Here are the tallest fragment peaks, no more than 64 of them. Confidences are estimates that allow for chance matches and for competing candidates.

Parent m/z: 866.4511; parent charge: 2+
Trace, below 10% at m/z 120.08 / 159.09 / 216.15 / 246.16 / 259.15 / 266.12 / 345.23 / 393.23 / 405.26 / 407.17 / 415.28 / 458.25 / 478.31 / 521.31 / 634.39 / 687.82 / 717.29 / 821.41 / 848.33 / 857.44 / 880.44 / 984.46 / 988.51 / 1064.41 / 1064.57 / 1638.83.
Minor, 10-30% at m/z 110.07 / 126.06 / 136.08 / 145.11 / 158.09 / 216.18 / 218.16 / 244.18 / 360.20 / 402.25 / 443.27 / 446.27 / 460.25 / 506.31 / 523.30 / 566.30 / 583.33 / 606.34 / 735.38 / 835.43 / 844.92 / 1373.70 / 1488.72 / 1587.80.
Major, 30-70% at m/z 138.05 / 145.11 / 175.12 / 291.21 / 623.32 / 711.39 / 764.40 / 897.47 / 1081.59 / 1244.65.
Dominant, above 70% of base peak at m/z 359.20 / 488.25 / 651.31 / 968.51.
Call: [+144.1021]-VDEYLAWQHTGLR
Match probability: 99%
PTMs: an iTRAQ 4-plex tag on the N-terminus | Theoretical neutral mass: 1730.8862 Da | Bonds covered: 11 of 12 | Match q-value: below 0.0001 | Protein: Glutathione S-transferase theta-1 (Gstt1, Q64471) | Residues: 95-107 | Organism: Mus musculus | Residues the ladder does not order: G11-L12
Labelled peaks: y1 = 175.12; y3 = 345.23; y4 = 446.27; y5 = 583.33; y6 = 711.39; y7 = 897.47; y8 = 968.51; y9 = 1081.59; y10 = 1244.65; y11 = 1373.70; y12 = 1488.72; b1 = 244.18; b2 = 359.20; b3 = 488.25; b4 = 651.31; b5 = 764.40; b6 = 835.43; y1-NH3 = 158.09; y5-NH3 = 566.30; y7-NH3 = 880.44; y9-NH3 = 1064.57; a1 = 216.18; a3 = 460.25; a4 = 623.32; precursor-H2O²⁺ = 857.44; int. QH = 266.12; imm(H) = 110.07; imm(Y) = 136.08; imm(W) = 159.09; intact tag = 145.11

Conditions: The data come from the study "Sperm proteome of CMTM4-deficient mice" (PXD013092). Organism(s): Mus musculus. Experimental condition: material: sperm; itraq mix: Cmtm4 knockout and wild type. enzyme=trypsin. Instrument | Q Exactive.